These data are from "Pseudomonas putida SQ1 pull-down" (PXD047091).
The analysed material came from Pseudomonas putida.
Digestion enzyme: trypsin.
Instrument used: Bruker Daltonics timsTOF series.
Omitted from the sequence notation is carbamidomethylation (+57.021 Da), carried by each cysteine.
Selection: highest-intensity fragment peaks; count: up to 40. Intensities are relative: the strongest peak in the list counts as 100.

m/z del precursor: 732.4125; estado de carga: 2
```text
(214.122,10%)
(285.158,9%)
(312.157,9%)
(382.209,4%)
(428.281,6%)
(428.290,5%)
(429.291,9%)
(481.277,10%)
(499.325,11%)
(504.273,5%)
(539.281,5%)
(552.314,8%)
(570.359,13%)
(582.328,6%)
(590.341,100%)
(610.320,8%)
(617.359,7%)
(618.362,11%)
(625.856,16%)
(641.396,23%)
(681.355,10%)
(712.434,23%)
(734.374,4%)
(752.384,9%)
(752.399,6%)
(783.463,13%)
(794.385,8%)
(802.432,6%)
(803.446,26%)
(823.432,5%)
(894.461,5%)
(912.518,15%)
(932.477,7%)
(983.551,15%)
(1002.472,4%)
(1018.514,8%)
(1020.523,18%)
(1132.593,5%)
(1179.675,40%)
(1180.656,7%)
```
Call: AAAAPVAEAAAAAPALK (confidence 0.99)
Modified residues: none | Elemental formula: C65H110N18O20 | Calculated mass: 1462.8144 Da | Cleavage: one end was not made by the enzyme
Identified fragments:
```text
(214.122,10%) = b3
(285.158,9%) = b4
(312.157,9%) = none
(382.209,4%) = b5
(428.281,6%) = none
(428.290,5%) = y4
(429.291,9%) = none
(481.277,10%) = b6
(499.325,11%) = y5
(504.273,5%) = none
(539.281,5%) = int(PVAEAA)
(552.314,8%) = b7
(570.359,13%) = y6
(582.328,6%) = none
(590.341,100%) = y13++
(610.320,8%) = none
(617.359,7%) = none
(618.362,11%) = none
(625.856,16%) = y14++
(641.396,23%) = y7
(681.355,10%) = b8
(712.434,23%) = y8
(734.374,4%) = b9-H2O
(752.384,9%) = none
(752.399,6%) = b9
(783.463,13%) = y9
(794.385,8%) = none
(802.432,6%) = none
(803.446,26%) = none
(823.432,5%) = b10
(894.461,5%) = b11
(912.518,15%) = y10
(932.477,7%) = none
(983.551,15%) = y11
(1002.472,4%) = none
(1018.514,8%) = b13-H2O
(1020.523,18%) = none
(1132.593,5%) = none
(1179.675,40%) = y13
(1180.656,7%) = none
```